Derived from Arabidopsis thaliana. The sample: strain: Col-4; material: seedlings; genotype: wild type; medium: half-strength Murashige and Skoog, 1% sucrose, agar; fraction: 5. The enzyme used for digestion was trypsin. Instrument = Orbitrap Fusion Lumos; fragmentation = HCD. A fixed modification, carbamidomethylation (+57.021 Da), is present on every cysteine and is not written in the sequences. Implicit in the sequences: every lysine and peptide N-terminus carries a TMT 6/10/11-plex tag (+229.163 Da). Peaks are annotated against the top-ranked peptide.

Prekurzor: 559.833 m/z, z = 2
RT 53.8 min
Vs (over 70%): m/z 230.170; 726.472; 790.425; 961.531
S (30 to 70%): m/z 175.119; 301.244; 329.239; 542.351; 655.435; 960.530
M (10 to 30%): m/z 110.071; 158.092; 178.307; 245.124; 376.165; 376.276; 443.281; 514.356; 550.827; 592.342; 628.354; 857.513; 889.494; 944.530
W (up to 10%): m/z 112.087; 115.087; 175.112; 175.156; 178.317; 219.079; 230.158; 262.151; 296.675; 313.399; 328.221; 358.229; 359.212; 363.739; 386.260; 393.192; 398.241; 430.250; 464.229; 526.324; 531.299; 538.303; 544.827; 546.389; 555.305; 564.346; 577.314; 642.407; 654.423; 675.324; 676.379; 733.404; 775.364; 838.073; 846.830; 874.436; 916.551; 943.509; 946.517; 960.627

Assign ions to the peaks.
175.119 y1; 262.151 y2; 393.192 y3; 464.229 y4; 577.314 y5; 676.379 y6; 733.404 y7; 790.425 y8; 329.239 b1; 386.260 b2; 443.281 b3; 542.351 b4; 655.435 b5; 726.472 b6; 857.513 b7; 158.092 y1-NH3; 245.124 y2-NH3; 376.165 y3-NH3; 301.244 a1; 514.356 a4; 550.827 p-H2O^2+; 219.079 MS internal; 112.087 immonium R-NH3; 230.170 cleaved tag

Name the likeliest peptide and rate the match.
  VGGVLAMSR (0.99)

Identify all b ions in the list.
b1, b2, b3, b4, b5, b6 and b7.

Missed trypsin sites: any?
The peptide contains none.

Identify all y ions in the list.
y1, y2, y3, y4, y5, y6, y7 and y8.

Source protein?
Probable protein phosphatase 2C 76 (At5g53140, Q94AT1), residues 257 to 265 (shared; other genes: 2).